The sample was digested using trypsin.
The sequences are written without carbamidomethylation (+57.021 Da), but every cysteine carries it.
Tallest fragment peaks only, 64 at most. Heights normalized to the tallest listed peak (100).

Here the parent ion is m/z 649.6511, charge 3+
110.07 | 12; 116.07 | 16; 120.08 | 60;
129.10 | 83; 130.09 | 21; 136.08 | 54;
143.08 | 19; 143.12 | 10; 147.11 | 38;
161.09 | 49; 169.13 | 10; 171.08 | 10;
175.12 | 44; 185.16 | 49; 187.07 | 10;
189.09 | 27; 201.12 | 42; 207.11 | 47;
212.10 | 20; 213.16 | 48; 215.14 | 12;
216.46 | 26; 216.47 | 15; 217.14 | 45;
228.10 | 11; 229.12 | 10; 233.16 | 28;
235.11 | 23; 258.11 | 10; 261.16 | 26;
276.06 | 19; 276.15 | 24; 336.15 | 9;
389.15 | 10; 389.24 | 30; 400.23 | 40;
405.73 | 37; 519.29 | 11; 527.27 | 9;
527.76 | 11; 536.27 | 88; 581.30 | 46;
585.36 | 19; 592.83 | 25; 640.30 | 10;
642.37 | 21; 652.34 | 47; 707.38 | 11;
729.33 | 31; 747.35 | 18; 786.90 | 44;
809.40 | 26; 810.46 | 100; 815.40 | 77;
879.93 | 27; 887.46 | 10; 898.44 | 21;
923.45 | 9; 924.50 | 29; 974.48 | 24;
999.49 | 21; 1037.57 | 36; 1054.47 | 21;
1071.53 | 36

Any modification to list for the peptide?
Negative.

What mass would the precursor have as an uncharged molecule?
With 1.00728 as the proton mass, (m/z − 1.00728) × 3 = 1945.931 Da.

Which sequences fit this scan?
TSGECDLFLNPANKPQR [99%]

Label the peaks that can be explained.
175.12 -> y1, 400.23 -> y3, 642.37 -> y5, 810.46 -> y7, 405.73 -> y7^2, 924.50 -> y8, 1037.57 -> y9, 519.29 -> y9^2, 592.83 -> y10^2, 786.90 -> y13^2, 879.93 -> y15^2, 923.45 -> y16^2, 189.09 -> b2, 171.08 -> b2-H2O, 228.10 -> b3-H2O, 161.09 -> a2, 389.15 -> internal-CDL, 120.08 -> immonium F

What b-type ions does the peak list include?
b2.

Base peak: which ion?
Peak m/z 810.46 -> y7: the last 7 residues (PANKPQR), charge 1+.

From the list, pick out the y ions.
y1, y3, y5, y7, y8, y9, y10, y13, y15 and y16.

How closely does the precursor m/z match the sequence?
Theoretical m/z 649.6511; mass error -0.1 ppm.